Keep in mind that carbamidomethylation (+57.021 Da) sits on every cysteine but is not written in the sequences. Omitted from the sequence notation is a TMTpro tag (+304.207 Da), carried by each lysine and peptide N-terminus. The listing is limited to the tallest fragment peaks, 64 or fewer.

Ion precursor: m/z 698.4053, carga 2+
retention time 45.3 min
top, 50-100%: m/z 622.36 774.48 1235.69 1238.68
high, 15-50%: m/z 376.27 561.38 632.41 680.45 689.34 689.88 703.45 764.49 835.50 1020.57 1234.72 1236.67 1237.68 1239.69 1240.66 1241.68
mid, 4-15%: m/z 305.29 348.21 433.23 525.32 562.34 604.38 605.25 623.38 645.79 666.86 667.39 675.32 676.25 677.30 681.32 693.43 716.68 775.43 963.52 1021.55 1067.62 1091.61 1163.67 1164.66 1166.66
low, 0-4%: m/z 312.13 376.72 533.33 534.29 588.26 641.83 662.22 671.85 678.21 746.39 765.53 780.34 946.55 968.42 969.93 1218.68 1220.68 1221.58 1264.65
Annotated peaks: 525.32 y(5); 622.36 y(6); 693.43 y(7); 764.49 y(8); 835.50 y(9); 963.52 y(10); 1020.57 y(11); 376.27 b(1); 433.23 b(2); 561.38 b(3); 632.41 b(4); 703.45 b(5); 774.48 b(6); 1067.62 b(9); 946.55 y(10)-NH3; 348.21 a(1); 533.33 a(3); 689.34 p-H2O^2; 562.34 b(3) isotope; 623.38 y(6) isotope; 765.53 y(8) isotope; 775.43 b(6) isotope; 1021.55 y(11) isotope
Top candidate: AGQAAAPPVGPR, secure, 99%
Elemental formula: C55[13C]7H103N17[15N]2O17
Intensity explained: 44%
Cleavages seen: 8 of 11
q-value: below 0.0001
Protein's organism: Streptomyces formicae
Precursor neutral mass: 1394.796 Da
Residues whose order the peaks leave open: P8-V9, G10-R12

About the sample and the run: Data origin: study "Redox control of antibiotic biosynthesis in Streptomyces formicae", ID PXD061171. Species: Streptomyces formicae. Experimental condition: material: whole-cell biomass; medium: SFM agar; time: 5 days growth. The peptides result from digestion with trypsin. The mass spectrometer used was Orbitrap Eclipse, with CID as the fragmentation method. Expect fragment mass errors of up to 0.5 m/z.